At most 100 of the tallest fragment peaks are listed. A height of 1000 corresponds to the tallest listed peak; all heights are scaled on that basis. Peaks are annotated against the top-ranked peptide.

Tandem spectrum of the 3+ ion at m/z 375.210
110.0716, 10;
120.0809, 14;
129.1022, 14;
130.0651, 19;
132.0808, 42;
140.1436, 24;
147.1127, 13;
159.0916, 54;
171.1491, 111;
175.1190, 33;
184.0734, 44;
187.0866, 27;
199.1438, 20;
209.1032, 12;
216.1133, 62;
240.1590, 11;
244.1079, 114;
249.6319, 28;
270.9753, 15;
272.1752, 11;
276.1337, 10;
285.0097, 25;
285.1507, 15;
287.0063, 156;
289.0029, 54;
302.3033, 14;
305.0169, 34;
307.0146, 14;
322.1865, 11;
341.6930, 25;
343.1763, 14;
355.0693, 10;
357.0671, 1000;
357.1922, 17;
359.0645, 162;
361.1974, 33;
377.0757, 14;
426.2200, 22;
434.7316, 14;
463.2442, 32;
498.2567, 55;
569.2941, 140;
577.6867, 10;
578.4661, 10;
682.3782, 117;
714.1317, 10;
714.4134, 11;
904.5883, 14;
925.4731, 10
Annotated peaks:
y1 +R 175.1190
y2 +W 361.1974
y3 +H 498.2567
y3(2+) 249.6319
y4 +A 569.2941
y4(2+) 285.1507
y5 +L 682.3782
y5(2+) 341.6930
y6(2+) +W 434.7316
y7 +G 925.4731
y7(2+) 463.2442
b2 +VV 199.1438
y6-NH3(2+) 426.2200
a2 171.1491
int(LAH) 322.1865
int(VGW) 343.1763
int(GWL) 357.1922
H immonium 110.0716
W immonium 159.0916
Best candidate: VVGWLAHWR [confident]
Modifications: none; Calculated monoisotopic mass: 1122.6087 Da; Explained intensity: 28%; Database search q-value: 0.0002; Stretches of unproven order: none

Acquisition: Organism: Phaffia rhodozyma. Sample details: strain: CBS 6938; genotype: wild type; material: cells; time: 12 h culture; extract: K-ε-GG ubiquitin remnant peptide enrichment. Peptides were generated by digestion with trypsin. The peptide ions were fragmented by HCD; the mass spectrometer was Q Exactive HF-X.